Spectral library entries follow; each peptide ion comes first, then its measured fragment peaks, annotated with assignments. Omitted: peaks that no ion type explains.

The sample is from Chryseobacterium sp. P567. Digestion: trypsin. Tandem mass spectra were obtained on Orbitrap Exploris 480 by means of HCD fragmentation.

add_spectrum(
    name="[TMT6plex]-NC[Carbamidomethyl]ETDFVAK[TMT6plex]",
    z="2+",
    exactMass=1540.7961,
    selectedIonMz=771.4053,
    peaks=[(120.081,64,"imm F"),(230.170,999,"whole tag"),(316.219,61,"a1"),(344.213,211,"b1"),(376.276,622,"y1"),(447.312,291,"y2"),(476.246,49,"a2"),(504.242,101,"b2"),(546.381,128,"y3"),(605.288,92,"a3"),(633.283,159,"b3"),(693.449,370,"y4"),(734.336,69,"b4"),(762.397,125,"prec-H2O++"),(762.889,203,"prec-NH3++"),(808.474,79,"y5"),(849.359,568,"b5"),(909.523,122,"y6"),(996.428,231,"b6"),(1038.569,68,"y7"),(1095.498,294,"b7"),(1166.531,119,"b8"),(1198.595,101,"y8")]
)
Estimated confidence: confident

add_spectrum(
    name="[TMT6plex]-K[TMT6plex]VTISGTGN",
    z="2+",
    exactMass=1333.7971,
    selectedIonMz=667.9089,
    peaks=[(133.061,204,"y1"),(173.056,131,"y2-NH3"),(190.082,151,"y2"),(230.170,205,"whole tag"),(291.130,50,"y3"),(330.141,38,"y4-H2O"),(417.173,49,"y5-H2O"),(435.181,54,"y5"),(450.818,393,"b4++"),(494.334,372,"b5++"),(513.838,69,"b6-H2O++"),(522.844,488,"b6++"),(559.430,40,"a1"),(564.364,65,"b7-H2O++"),(573.368,504,"b7++"),(587.428,184,"b1"),(592.874,95,"b8-H2O++"),(601.879,444,"b8++"),(658.900,180,"prec-H2O++"),(659.393,999,"prec-NH3++"),(872.636,67,"a4"),(900.627,128,"b4"),(987.661,96,"b5"),(1044.677,91,"b6"),(1145.728,38,"b7")]
)
Estimated confidence: fairly confident

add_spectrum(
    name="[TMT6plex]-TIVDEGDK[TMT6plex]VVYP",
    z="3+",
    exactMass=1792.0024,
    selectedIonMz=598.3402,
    peaks=[(116.071,897,"y1"),(136.076,748,"imm Y"),(230.170,497,"whole tag"),(245.077,74,"int(DE)"),(279.134,374,"y2"),(303.223,31,"a1"),(331.218,122,"b1"),(444.302,253,"b2"),(457.334,42,"int(K[TMT6plex]V)"),(473.292,42,"int(DK[TMT6plex])"),(530.313,144,"int(GDK[TMT6plex])"),(543.370,252,"b3"),(556.404,36,"int(K[TMT6plex]VV)"),(572.360,113,"int(DK[TMT6plex]V)"),(649.872,58,"b8-H2O++"),(658.397,364,"b4"),(658.877,999,"b8++"),(699.403,42,"b9-H2O++"),(708.411,794,"b9++"),(757.945,381,"b10++"),(787.439,75,"b5"),(839.475,34,"b11++"),(839.975,51,"b11++ isotope"),(959.488,208,"b7")]
)
Estimated confidence: confident

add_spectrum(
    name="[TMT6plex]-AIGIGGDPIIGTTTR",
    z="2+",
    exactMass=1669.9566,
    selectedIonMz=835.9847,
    peaks=[(158.092,16,"y1-NH3"),(175.119,82,"y1"),(183.149,18,"int(PI-CO)"),(211.144,18,"int(PI)"),(230.077,14,"int(GGD)"),(230.170,246,"whole tag"),(259.140,27,"y2-NH3"),(273.212,105,"a1"),(276.167,16,"y2"),(301.207,282,"b1"),(360.188,15,"y3-NH3"),(377.215,14,"y3"),(386.296,72,"a2"),(414.291,168,"b2"),(461.232,14,"y4-NH3"),(471.313,164,"b3"),(518.255,17,"y5-NH3"),(535.283,44,"y5"),(556.402,52,"a4"),(584.396,113,"b4"),(631.337,18,"y6-NH3"),(641.419,37,"b5"),(648.367,27,"y6"),(698.439,28,"b6"),(813.465,566,"b7"),(826.981,44,"prec-H2O++"),(840.495,27,"y8-H2O"),(841.479,34,"y8-NH3"),(858.503,999,"y8"),(910.519,18,"b8"),(995.609,22,"a9"),(1023.604,76,"b9"),(1030.552,23,"y10"),(1087.574,107,"y11"),(1136.686,35,"b10"),(1193.703,12,"b11"),(1200.656,31,"y12"),(1257.678,164,"y13"),(1370.762,102,"y14")]
)
Estimated confidence: confident